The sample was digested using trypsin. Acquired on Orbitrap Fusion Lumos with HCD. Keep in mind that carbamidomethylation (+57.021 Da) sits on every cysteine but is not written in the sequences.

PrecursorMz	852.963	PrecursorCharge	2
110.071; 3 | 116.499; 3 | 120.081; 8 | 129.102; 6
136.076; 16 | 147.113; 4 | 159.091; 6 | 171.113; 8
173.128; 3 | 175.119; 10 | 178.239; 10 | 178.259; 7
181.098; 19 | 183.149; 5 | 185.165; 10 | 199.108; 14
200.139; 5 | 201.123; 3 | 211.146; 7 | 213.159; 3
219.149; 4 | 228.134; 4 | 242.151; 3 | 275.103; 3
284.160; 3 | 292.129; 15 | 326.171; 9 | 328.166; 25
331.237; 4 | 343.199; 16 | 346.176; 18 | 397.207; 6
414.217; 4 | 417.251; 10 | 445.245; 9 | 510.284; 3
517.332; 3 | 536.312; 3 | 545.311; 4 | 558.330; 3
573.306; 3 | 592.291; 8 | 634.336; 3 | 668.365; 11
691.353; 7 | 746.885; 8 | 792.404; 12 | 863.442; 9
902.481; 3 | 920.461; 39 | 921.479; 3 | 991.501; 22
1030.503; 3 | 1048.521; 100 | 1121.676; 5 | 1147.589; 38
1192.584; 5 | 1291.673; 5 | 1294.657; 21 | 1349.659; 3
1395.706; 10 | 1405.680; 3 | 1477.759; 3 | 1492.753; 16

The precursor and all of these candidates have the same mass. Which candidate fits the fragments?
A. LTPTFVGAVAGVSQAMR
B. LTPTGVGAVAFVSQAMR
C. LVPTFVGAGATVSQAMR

The answer is C, LVPTFVGAGATVSQAMR. In terms of matched b and y ions, the counts are 4 for A, 3 for B and 15 for C.

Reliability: 99%
Peak labels: y1 +R = 175.119, y5 = 592.291, y6 +V = 691.353, y7 +T = 792.404, y8 +A = 863.442, y9 +G = 920.461, y10 +A = 991.501, y11 +G = 1048.521, y12 +V = 1147.589, y13 +F = 1294.657, y14 +T = 1395.706, y15 +P = 1492.753, y15^2+ = 746.885, b2 +LV = 213.159, b5 +PTF = 558.330, y11-H2O = 1030.503, a2 = 185.165, internal PT-CO = 171.113, internal TV-CO = 173.128, internal PT-H2O = 181.098, internal PT = 199.108, internal TV = 201.123, internal VGA = 228.134, internal PTF-H2O = 328.166, internal PTF = 346.176, internal VPTF = 445.245, internal PTFVGA = 573.306, immonium F = 120.081